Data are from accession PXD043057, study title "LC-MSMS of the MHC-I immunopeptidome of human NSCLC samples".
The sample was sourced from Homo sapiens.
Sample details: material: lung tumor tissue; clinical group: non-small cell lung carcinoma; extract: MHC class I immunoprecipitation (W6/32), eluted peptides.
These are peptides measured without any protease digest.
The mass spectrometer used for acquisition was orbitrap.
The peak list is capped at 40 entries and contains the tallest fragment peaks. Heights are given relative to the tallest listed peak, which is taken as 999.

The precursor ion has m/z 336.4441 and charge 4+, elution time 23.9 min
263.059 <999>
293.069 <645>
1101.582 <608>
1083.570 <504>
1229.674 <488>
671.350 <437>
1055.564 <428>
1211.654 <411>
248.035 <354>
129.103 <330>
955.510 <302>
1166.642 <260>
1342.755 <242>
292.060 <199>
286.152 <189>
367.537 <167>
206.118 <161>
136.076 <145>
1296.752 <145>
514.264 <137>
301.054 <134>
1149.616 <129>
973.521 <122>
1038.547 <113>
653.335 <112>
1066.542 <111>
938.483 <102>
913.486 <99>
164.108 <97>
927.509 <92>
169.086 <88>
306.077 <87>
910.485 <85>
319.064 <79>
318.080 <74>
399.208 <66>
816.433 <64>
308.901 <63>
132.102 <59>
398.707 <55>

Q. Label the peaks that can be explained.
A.
132.102 y1
286.152 b2
514.264 b4
955.510 b7
1083.570 b8
1211.654 b9
927.509 y7-NH3
653.335 b5-NH3
938.483 b7-NH3
1066.542 b8-NH3
1342.755 prec

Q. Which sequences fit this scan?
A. RELDRERQKL
Confidence: 0.99

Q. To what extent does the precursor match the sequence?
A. The calculated m/z equals 336.4442; accordingly, the error equals -0.3 ppm.

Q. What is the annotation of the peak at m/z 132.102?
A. Peak m/z 132.102 -> y1: the last residue (L), charge 1+.

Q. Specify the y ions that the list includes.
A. y1.